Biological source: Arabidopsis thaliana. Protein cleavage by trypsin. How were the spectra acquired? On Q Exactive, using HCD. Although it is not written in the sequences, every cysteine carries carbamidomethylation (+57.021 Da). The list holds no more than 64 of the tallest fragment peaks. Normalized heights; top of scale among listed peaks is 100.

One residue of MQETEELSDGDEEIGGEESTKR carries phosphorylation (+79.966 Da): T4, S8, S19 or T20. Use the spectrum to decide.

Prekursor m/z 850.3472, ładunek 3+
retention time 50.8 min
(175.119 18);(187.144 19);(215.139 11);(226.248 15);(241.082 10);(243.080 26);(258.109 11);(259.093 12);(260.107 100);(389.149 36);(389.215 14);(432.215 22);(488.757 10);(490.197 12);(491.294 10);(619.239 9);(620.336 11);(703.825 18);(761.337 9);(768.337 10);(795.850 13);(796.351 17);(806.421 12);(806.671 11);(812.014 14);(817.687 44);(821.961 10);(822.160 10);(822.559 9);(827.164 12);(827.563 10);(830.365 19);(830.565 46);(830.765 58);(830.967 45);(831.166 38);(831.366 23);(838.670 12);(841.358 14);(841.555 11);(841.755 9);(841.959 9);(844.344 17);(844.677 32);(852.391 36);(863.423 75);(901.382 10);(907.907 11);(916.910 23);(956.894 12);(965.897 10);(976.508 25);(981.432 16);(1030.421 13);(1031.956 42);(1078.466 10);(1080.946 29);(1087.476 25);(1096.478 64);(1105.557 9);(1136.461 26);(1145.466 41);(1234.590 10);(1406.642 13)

On the basis of b_4 at 490.197, y_16^2+ at 901.382 and y_18^2+ at 1030.421, the site that fits is S8, not T4. The modification must be on S8, not on S19, to fit y_8^2+ at 432.215, y_8 at 863.423 and y_9 at 976.508. y_8^2+ at 432.215, y_8 at 863.423 and y_9 at 976.508 can be explained by S8 but not by T20. The modification is assigned to S8: MQETEELS(ph)DGDEEIGGEESTKR.

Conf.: 0.99
What each peak is: {"y_1": 175.119, "int EE-H2O": 241.082, "b_2-NH3": 243.080, "int QE": 258.109, "int EE": 259.093, "b_2": 260.107, "b_3": 389.149, "y_8^2+": 432.215, "y_9^2+": 488.757, "b_4": 490.197, "y_4": 491.294, "b_5": 619.239, "y_5": 620.336, "y_13^2+": 703.825, "y_14^2+": 761.337, "y_15-H3PO4^2+": 795.850, "y_15-H3PO4^2+ isotope": 796.351, "y_21^3+": 806.671, "prec-H3PO4^3+": 817.687, "prec-H2O^3+": 844.344, "prec-NH3^3+": 844.677, "y_16-H3PO4^2+": 852.391, "y_8": 863.423, "y_16^2+": 901.382, "y_17-H3PO4^2+": 916.910, "y_17-H2O^2+": 956.894, "y_17^2+": 965.897, "y_9": 976.508, "y_18-H3PO4^2+": 981.432, "y_18^2+": 1030.421, "y_19-H3PO4^2+": 1031.956, "y_19^2+": 1080.946, "y_20-H3PO4^2+": 1096.478, "y_10": 1105.557, "y_20-H2O^2+": 1136.461, "y_20^2+": 1145.466, "y_11": 1234.590, "y_13": 1406.642}